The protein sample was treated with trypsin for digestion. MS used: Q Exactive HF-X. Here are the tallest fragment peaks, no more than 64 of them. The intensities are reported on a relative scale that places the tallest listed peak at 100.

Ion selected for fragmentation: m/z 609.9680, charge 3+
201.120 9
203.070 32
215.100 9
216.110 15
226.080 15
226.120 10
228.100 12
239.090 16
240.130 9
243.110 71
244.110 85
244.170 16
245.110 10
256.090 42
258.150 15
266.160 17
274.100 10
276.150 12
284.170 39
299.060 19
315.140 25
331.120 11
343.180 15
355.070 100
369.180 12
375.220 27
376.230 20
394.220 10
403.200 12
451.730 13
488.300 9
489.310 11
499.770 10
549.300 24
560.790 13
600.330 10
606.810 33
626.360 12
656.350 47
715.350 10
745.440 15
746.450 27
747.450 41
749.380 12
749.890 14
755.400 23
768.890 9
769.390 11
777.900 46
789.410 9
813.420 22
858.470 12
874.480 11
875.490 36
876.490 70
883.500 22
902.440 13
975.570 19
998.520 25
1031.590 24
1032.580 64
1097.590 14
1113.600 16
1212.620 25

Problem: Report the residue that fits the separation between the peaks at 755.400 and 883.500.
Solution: Observed difference: 128.100. Matching residue: lysine (K). Residue mass: 128.095.

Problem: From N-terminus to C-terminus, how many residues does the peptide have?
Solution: A total of 16 residues.

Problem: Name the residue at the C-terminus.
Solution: The residue is lysine (K).

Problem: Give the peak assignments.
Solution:
- b2, 203.07
- b3-H2O, 256.09
- y2-H2O, 266.16
- b3, 274.10
- y2, 284.17
- b4, 331.12
- y3-H2O, 394.22
- y8(2+), 499.77
- y9(2+), 549.30
- y10(2+), 606.81
- y5, 626.36
- y11(2+), 656.35
- y12(2+), 749.38
- y6, 755.40
- y13-H2O(2+), 768.89
- y13-NH3(2+), 769.39
- y13(2+), 777.90
- y14(2+), 813.42
- y7, 883.50
- y8, 998.52
- y9, 1097.59
- y10, 1212.62

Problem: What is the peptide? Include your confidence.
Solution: {"DSAGWVDVDKETLQHK": "99%"}

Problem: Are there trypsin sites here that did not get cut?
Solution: 1, C-terminal to K10.

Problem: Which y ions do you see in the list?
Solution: y2, y5, y6, y7, y8, y9, y10, y11, y12, y13 and y14.

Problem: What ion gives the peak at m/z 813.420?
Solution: The peak at m/z 813.420 is the ion y14(2+), which here means the last 14 residues (AGWVDVDKETLQHK), charge 2+.

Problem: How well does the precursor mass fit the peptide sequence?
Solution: We calculate m/z 609.9672, so the error is +1.2 ppm.